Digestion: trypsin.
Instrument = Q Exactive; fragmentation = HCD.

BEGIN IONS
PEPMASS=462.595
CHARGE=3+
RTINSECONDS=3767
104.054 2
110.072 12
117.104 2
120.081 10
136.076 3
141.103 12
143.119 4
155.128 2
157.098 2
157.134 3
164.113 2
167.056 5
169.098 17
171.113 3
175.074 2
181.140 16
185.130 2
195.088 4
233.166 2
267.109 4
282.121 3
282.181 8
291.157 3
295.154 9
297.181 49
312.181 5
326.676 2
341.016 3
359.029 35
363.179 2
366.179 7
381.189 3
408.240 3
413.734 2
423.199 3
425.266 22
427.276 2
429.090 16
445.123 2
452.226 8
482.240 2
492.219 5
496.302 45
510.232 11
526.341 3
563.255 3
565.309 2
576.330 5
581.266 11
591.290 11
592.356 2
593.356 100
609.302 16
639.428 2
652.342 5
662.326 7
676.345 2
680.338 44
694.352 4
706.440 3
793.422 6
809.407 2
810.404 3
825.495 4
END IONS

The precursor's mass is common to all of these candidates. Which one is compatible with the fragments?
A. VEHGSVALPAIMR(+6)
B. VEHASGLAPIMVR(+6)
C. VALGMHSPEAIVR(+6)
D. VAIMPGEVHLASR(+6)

A.

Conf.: 99%
Ion assignments: 104.054 is immonium M, 110.072 is immonium H, 141.103 is PA-CO internal, 143.119 is VA-CO internal, 157.134 is AL-CO internal, 164.113 is y1-NH3, 169.098 is PA internal, 171.113 is VA internal, 181.140 is y1, 185.130 is AL internal, 195.088 is HG internal, 267.109 is EH internal, 282.121 is HGS internal, 282.181 is ALP internal, 295.154 is y2-NH3, 297.181 is y5++, 312.181 is y2, 366.179 is b3, 381.189 is HGSV internal, 408.240 is y3-NH3, 423.199 is b4, 425.266 is y3, 482.240 is a5, 492.219 is b5-H2O, 496.302 is y4, 510.232 is b5, 576.330 is y5-NH3, 591.290 is b6-H2O, 593.356 is y5, 609.302 is b6, 652.342 is a7, 662.326 is b7-H2O, 680.338 is b7, 706.440 is y6, 793.422 is b8